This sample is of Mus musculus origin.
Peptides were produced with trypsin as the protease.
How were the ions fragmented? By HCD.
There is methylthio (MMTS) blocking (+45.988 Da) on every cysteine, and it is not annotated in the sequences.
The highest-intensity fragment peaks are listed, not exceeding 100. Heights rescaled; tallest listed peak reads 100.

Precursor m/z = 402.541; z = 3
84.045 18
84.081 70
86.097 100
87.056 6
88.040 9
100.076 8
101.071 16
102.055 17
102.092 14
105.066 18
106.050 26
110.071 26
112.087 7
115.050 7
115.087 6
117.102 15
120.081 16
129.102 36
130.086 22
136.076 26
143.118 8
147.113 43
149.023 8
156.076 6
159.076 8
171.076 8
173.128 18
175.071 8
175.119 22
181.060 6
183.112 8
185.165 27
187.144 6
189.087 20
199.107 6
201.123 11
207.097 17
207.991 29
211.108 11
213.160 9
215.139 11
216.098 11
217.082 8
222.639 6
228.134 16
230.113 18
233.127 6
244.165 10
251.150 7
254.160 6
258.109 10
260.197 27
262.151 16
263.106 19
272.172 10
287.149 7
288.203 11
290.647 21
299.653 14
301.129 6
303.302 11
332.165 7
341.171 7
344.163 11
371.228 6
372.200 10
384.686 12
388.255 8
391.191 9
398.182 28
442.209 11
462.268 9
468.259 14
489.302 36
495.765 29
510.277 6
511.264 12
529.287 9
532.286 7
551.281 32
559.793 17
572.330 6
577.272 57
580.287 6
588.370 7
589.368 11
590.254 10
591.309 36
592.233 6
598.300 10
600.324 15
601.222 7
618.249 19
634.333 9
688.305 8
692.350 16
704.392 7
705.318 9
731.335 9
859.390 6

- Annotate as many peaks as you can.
  86.10 = imm L/I, 84.08 = imm K-NH3, 147.11 = y1, 129.10 = y1-H2O, 489.30 = y4, 551.28 = y9-NH3 2+, 495.77 = y8 2+, 260.20 = y2, 130.09 = y1-NH3, 618.25 = b5, 84.05 = imm Q-NH3, 559.79 = y9 2+, 101.07 = imm Q, 216.10 = b2, 372.20 = b3, 590.25 = a5, 388.26 = y3, 601.22 = b5-NH3, 588.37 = y5, 112.09 = imm R-NH3, 371.23 = y3-NH3

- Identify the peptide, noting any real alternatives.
  SQRPCVTQIK (very strong, 99%)

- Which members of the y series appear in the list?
  y1, y2, y3, y4, y5, y8 and y9.

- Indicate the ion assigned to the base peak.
  The ion observed at m/z 86.097 is imm L/I. It represents the immonium ion of leucine or isoleucine.

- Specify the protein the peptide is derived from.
  Krueppel-like factor 5 (Klf5, Q9Z0Z7), residues 142 to 151.